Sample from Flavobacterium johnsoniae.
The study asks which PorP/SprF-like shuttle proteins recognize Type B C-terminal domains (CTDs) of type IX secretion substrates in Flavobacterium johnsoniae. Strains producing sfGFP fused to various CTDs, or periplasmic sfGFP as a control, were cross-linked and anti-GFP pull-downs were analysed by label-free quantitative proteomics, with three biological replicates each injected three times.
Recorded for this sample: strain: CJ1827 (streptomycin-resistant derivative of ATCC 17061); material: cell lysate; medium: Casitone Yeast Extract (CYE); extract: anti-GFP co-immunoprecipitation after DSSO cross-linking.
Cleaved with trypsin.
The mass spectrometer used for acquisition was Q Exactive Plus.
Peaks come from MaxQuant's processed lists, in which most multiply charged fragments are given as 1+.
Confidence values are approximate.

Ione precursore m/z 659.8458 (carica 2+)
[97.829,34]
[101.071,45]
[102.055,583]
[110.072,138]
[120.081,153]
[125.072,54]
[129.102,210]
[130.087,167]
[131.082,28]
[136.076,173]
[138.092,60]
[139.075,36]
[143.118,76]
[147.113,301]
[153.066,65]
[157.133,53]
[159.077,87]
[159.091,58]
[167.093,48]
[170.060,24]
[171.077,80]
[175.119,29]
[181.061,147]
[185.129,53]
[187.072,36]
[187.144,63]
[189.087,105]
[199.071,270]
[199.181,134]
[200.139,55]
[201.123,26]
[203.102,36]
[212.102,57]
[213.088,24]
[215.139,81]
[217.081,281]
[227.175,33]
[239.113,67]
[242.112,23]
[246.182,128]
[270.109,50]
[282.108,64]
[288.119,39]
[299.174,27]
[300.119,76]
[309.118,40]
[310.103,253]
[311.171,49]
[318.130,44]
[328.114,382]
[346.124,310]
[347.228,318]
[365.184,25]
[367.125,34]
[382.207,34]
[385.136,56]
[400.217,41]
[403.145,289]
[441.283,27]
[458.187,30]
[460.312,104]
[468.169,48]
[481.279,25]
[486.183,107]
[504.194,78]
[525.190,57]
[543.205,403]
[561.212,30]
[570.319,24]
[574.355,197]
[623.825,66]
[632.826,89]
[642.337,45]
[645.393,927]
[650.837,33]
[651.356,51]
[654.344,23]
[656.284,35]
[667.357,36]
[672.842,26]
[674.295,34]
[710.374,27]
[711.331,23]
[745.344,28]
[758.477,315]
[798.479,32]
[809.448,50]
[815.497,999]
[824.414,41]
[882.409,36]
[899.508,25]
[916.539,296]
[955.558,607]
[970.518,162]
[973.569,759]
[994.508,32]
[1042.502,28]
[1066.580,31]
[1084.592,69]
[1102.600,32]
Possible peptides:
  [Formyl]-STEGTGIANLTVK (leaning, 80%)
  S[Formyl]TEGTGIANLTVK (doubtful, 10%)
Protein match: YceI-like domain-containing protein (SAMN05444388_101122, A0A1M5FVA0)
Protein's organism: Flavobacterium johnsoniae
Neutral mass: 1317.677 Da
Annotation for the leading candidate:
  102.055 imm(E)
  129.102 y1-H2O
  130.087 y1-NH3
  131.082 internal GT-CO
  147.113 y1
  157.133 internal IA-CO
  159.077 internal GT
  185.129 internal IA
  187.072 internal EG
  187.144 internal LT-CO
  189.087 a2
  199.071 b2-H2O
  201.123 internal TV
  215.139 internal LT
  217.081 b2
  246.182 y2
  270.109 internal TEG-H2O
  288.119 internal TEG
  318.130 a3
  328.114 b3-H2O
  346.124 b3
  347.228 y3
  385.136 b4-H2O
  400.217 internal ANLT
  403.145 b4
  460.312 y4
  486.183 b5-H2O
  504.194 b5
  543.205 b6-H2O
  561.212 b6
  574.355 y5
  645.393 y6
  650.837 precursor-H2O++
  656.284 b7-H2O
  674.295 b7
  758.477 y7
  798.479 y8-NH3
  815.497 y8
  899.508 y9-NH3
  916.539 y9
  955.558 y10-H2O
  973.569 y10
  1084.592 y11-H2O
  1102.600 y11